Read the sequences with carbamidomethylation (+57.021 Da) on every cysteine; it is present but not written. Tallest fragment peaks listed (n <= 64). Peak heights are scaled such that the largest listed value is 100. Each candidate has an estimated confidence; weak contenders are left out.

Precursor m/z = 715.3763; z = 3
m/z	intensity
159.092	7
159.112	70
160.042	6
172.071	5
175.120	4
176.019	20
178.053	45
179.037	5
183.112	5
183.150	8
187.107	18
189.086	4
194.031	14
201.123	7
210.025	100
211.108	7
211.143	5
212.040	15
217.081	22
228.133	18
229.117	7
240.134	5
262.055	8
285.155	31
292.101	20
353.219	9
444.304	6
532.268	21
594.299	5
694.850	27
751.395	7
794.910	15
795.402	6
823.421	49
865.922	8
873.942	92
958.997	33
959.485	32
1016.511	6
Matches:
- LNGLTGSLPLDLGSCSDLRR (99%)
Modified residues: only the fixed ones
Bond coverage: 10 of 19
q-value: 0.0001
Observed mass: 2143.107 Da
Residues the ladder does not order: L1-N2, P9-D11, L12-D17, L18-R19
Peak identities:
159.092	7	unassigned
159.112	70	unassigned
160.042	6	unassigned
172.071	5	internal NG
175.120	4	y1
176.019	20	unassigned
178.053	45	unassigned
179.037	5	unassigned
183.112	5	internal SL-H2O
183.150	8	internal LP-CO
187.107	18	unassigned
189.086	4	unassigned
194.031	14	unassigned
201.123	7	internal SL
210.025	100	unassigned
211.108	7	b2-NH3
211.143	5	internal LP
212.040	15	unassigned
217.081	22	unassigned
228.133	18	b2
229.117	7	internal LD
240.134	5	unassigned
262.055	8	unassigned
285.155	31	b3
292.101	20	unassigned
353.219	9	unassigned
444.304	6	y3
532.268	21	y9^2+
594.299	5	unassigned
694.850	27	y12^2+
751.395	7	y13^2+
794.910	15	y14^2+
795.402	6	unassigned
823.421	49	y15^2+
865.922	8	unassigned
873.942	92	y16^2+
958.997	33	y18^2+
959.485	32	unassigned
1016.511	6	unassigned

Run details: Sample source (organism): Arabidopsis thaliana. Recorded for this sample: strain: Col-0; material: flower buds. Proteins were subjected to digestion with trypsin. Analysis was carried out on Q Exactive.